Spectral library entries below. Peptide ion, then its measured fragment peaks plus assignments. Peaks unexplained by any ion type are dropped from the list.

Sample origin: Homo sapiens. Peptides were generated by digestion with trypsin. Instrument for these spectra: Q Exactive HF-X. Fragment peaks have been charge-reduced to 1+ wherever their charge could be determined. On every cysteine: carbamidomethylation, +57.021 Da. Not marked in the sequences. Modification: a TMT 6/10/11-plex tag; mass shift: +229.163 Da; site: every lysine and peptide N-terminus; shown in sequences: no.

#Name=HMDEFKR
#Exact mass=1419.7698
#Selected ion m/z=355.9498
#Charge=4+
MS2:
102.055 (rel. 365)[imm. E] 104.053 (rel. 4166)[imm. M]
110.072 (rel. 2050)[imm. H] 112.087 (rel. 646)[imm. R-17]
120.081 (rel. 2361)[imm. F] 158.093 (rel. 640)[y1-17]
175.119 (rel. 3411)[y1] 184.119 (rel. 2467)[b1^2]
217.083 (rel. 609)[internal DE-28] 230.171 (rel. 10000)[intact tag]
245.078 (rel. 538)[internal DE] 247.076 (rel. 417)[internal MD]
339.235 (rel. 2347)[a1] 367.230 (rel. 7371)[b1]
376.118 (rel. 216)[internal MDE] 505.335 (rel. 414)[internal FK]
515.351 (rel. 699)[y2-17] 532.378 (rel. 848)[y2]
613.298 (rel. 2459)[b3] 662.420 (rel. 338)[y3-17]
679.446 (rel. 1814)[y3] 742.339 (rel. 477)[b4]
790.478 (rel. 797)[y4-18] 808.489 (rel. 4382)[y4]
906.491 (rel. 300)[y5-17] 923.517 (rel. 5275)[y5]
1054.557 (rel. 2474)[y6]
$$$$
Match confidence: firm, 99%

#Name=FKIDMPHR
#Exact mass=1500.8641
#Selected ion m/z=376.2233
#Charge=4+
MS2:
104.053 (rel. 1834)[imm. M] 110.071 (rel. 939)[imm. H]
112.087 (rel. 184)[imm. R-17] 120.081 (rel. 480)[imm. F]
156.593 (rel. 242)[y2^2] 157.109 (rel. 220)[y1-18]
158.093 (rel. 429)[y1-17] 175.119 (rel. 4051)[y1]
205.119 (rel. 958)[y3^2] 207.125 (rel. 242)[internal PH-28]
230.171 (rel. 4941)[intact tag] 235.120 (rel. 1276)[internal PH]
294.168 (rel. 277)[y2-18] 295.152 (rel. 805)[y2-17]
312.179 (rel. 2475)[y2] 349.244 (rel. 356)[a1]
391.221 (rel. 199)[y3-18] 392.204 (rel. 533)[y3-17]
409.231 (rel. 5009)[y3] 540.273 (rel. 571)[y4]
586.377 (rel. 203)[internal KID] 655.299 (rel. 257)[y5]
706.503 (rel. 3266)[a2] 734.498 (rel. 7636)[b2]
819.587 (rel. 2002)[a3] 847.582 (rel. 1665)[b3]
962.609 (rel. 10000)[b4]
$$$$
Match confidence: firm, 99%